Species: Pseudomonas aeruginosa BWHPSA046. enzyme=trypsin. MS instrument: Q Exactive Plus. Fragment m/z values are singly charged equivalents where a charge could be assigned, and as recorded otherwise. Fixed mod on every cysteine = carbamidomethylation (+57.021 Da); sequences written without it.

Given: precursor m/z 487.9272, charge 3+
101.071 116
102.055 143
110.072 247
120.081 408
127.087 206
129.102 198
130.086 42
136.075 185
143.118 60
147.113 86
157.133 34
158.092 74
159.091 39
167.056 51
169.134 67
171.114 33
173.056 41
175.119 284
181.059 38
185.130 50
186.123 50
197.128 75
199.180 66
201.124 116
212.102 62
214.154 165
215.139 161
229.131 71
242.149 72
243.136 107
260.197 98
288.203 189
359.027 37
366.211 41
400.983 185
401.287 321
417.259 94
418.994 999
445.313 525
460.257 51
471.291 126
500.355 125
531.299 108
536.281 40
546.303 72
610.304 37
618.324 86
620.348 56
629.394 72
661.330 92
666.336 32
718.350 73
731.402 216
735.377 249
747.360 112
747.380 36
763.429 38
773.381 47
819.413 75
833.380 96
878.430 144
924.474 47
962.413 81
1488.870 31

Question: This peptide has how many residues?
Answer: A total of 12 residues.

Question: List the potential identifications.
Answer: RFLEDGDEVILR
ID confidence: near certain

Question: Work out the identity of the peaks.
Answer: 120.081 [imm. F], 401.287 [y3], 175.119 [y1], 288.203 [y2], 102.055 [imm. E], 500.355 [y4], 833.380 [b7], 417.259 [b3], 661.330 [b5], 962.413 [b8], 158.092 [y1-NH3], 718.350 [b6], 546.303 [b4], 629.394 [y5]

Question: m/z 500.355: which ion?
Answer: m/z 500.355 corresponds to y4, i.e. the last 4 residues (VILR), charge 1+.

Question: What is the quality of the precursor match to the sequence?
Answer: Calculated m/z 487.9281 implies an error of -1.8 ppm.

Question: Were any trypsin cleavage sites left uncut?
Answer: 1, on the C-terminal side of R1.

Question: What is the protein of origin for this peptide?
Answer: fumarylacetoacetase (ALP65_04491, A0A3M5EFA8), residues 423 to 434; it is shared, with other genes numbering 2.